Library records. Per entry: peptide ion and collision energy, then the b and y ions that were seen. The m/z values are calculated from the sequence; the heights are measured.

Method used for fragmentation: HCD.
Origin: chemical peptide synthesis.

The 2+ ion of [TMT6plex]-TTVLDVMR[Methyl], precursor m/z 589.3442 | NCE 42
- [189.135]=100 "y1"
- [320.175]=6 "y2"
- [331.218]=24 "b1"
- [419.243]=72 "y3"
- [432.266]=20 "b2"
- [531.334]=29 "b3"
- [534.270]=7 "y4"
- [644.418]=12 "b4"
- [647.354]=7 "y5"
- [746.423]=3 "y6"
- [759.445]=97 "b5"
- [847.471]=8 "y7"
- [858.513]=14 "b6"

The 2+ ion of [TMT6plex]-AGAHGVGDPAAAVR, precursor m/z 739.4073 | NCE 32
- [175.119]=8 "y1"
- [301.207]=4 "b1"
- [345.224]=1 "y3"
- [358.229]=3 "b2"
- [429.266]=9 "b3"
- [447.735]=4 "b8(2+)"
- [525.278]=2 "y11(2+)"
- [531.780]=4 "b10(2+)"
- [566.325]=9 "b4"
- [567.299]=8 "b11(2+)"
- [584.352]=100 "y6"
- [589.307]=1 "y13(2+)"
- [602.817]=6 "b12(2+)"
- [623.346]=5 "b5"
- [652.351]=1 "b13(2+)"
- [722.415]=5 "b6"
- [756.400]=3 "y8"
- [779.436]=2 "b7"
- [855.468]=1 "y9"
- [894.463]=68 "b8"
- [912.490]=7 "y10"
- [1049.549]=6 "y11"
- [1120.586]=2 "y12"
- [1133.590]=1 "b11"
- [1177.607]=4 "y13"
- [1204.627]=2 "b12"
- [1303.696]=3 "b13"

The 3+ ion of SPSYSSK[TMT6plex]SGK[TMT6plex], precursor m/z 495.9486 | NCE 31
- [185.092]=25 "b2"
- [272.124]=8 "b3"
- [376.276]=11 "y1"
- [433.297]=10 "y2"
- [439.297]=11 "y4(2+)"
- [482.813]=44 "y5(2+)"
- [483.758]=5 "b7(2+)"
- [520.329]=23 "y3"
- [526.329]=97 "y6(2+)"
- [607.861]=56 "y7(2+)"
- [651.377]=100 "y8(2+)"
- [699.903]=4 "y9(2+)"

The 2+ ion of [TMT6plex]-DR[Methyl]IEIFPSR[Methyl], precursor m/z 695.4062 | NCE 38
- [189.135]=100 "y1"
- [276.167]=3 "y2"
- [345.197]=30 "b1"
- [373.219]=15 "y3"
- [379.224]=27 "b4(2+)"
- [435.766]=11 "b5(2+)"
- [509.300]=21 "b6(2+)"
- [515.314]=14 "b2"
- [520.288]=10 "y4"
- [523.311]=73 "y8(2+)"
- [557.827]=9 "b7(2+)"
- [601.343]=9 "b8(2+)"
- [628.398]=3 "b3"
- [633.372]=22 "y5"
- [757.441]=22 "b4"
- [762.414]=14 "y6"
- [870.525]=10 "b5"
- [875.499]=19 "y7"
- [1017.593]=19 "b6"
- [1045.615]=1 "y8"
- [1201.678]=14 "b8"

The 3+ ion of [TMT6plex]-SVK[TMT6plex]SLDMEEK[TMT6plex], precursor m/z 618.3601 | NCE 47
- [317.202]=100 "b1"
- [376.276]=78 "y1"
- [387.268]=24 "b3(2+)"
- [416.271]=46 "b2"
- [430.784]=22 "b4(2+)"
- [487.326]=14 "b5(2+)"
- [505.318]=35 "y2"
- [544.839]=86 "b6(2+)"
- [610.360]=6 "b7(2+)"
- [634.361]=16 "y3"
- [674.881]=7 "b8(2+)"
- [719.405]=4 "y8(2+)"
- [739.402]=2 "b9(2+)"
- [765.401]=35 "y4"
- [768.939]=3 "y9(2+)"
- [773.529]=7 "b3"
- [860.561]=6 "b4"
- [880.428]=13 "y5"
- [973.645]=2 "b5"
- [993.512]=6 "y6"
- [1080.544]=9 "y7"
- [1088.672]=11 "b6"

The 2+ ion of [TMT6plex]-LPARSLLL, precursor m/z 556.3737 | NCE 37
- [132.102]=6 "y1"
- [245.186]=21 "y2"
- [334.226]=28 "b4(2+)"
- [343.254]=84 "b1"
- [377.742]=14 "b5(2+)"
- [385.250]=2 "y7(2+)"
- [434.284]=19 "b6(2+)"
- [440.307]=1 "b2"
- [490.826]=30 "b7(2+)"
- [511.344]=11 "b3"
- [601.403]=2 "y5"
- [672.440]=2 "y6"
- [769.493]=100 "y7"
- [867.561]=2 "b6"